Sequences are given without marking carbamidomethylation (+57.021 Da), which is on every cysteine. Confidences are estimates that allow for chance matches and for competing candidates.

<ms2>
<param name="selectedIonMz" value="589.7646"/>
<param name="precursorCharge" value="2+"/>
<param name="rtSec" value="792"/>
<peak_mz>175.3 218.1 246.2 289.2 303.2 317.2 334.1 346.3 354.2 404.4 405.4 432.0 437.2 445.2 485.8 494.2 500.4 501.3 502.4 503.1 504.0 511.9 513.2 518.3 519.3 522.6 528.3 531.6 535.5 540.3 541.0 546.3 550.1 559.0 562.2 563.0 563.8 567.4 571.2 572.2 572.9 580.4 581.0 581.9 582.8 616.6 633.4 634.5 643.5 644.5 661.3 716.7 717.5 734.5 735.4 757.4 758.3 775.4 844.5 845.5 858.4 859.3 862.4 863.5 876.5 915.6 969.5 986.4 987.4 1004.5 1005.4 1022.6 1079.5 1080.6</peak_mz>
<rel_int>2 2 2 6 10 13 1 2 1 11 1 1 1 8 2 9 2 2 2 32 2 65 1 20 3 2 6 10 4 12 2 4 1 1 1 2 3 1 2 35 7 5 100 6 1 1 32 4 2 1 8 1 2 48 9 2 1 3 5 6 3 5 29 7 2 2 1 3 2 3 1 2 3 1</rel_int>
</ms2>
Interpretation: VGCQTDNTGAR
How sure: 0.99
Could also be: n/a
Modifications: only the fixed ones | Precursor mass error: +0.1 ppm | Intensity explained: 74% | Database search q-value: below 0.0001 | Observed mass: 1177.515 Da | Residues the ladder does not order: none
Fragment matches:
m/z 175.3: y1
m/z 246.2: y2
m/z 289.2: a3
m/z 303.2: y3
m/z 317.2: b3
m/z 404.4: y4
m/z 405.4: y4 M+1
m/z 445.2: b4
m/z 500.4: y5-18
m/z 511.9: y9^2
m/z 518.3: y5
m/z 519.3: y5 M+1
m/z 528.3: b5-18
m/z 531.6: y10-18^2
m/z 540.3: y10^2
m/z 546.3: b5
m/z 581.0: precursor-18^2
m/z 633.4: y6
m/z 634.5: y6 M+1
m/z 661.3: b6
m/z 734.5: y7
m/z 735.4: y7 M+1
m/z 757.4: b7-18
m/z 775.4: b7
m/z 844.5: y8-18
m/z 845.5: y8-17
m/z 858.4: b8-18
m/z 859.3: b8-17
m/z 862.4: y8
m/z 863.5: y8 M+1
m/z 986.4: b10-18
m/z 1079.5: y10
m/z 1080.6: y10 M+1

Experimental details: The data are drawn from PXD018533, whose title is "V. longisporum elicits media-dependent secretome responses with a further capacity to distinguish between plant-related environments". Sample origin: Verticillium longisporum. Supernatant proteins precipitated with TCA/acetone, separated by 12% SDS-PAGE, lanes cut into ten slices, in-gel trypsin digestion; C18 PepMap nano-LC with LTQ Velos Pro MS/MS; Proteome Discoverer Sequest/Mascot search, spectral counting. Sample conditions: strain: Vl43; material: culture supernatant (exoproteome); medium: simulated xylem medium; time: 4 days in test medium after 4 days pre-culture. The protease used was trypsin. The mass spectrometer used was LTQ Orbitrap Velos, with CID as the fragmentation method. MS2 resolution: low (0.5 m/z tolerance).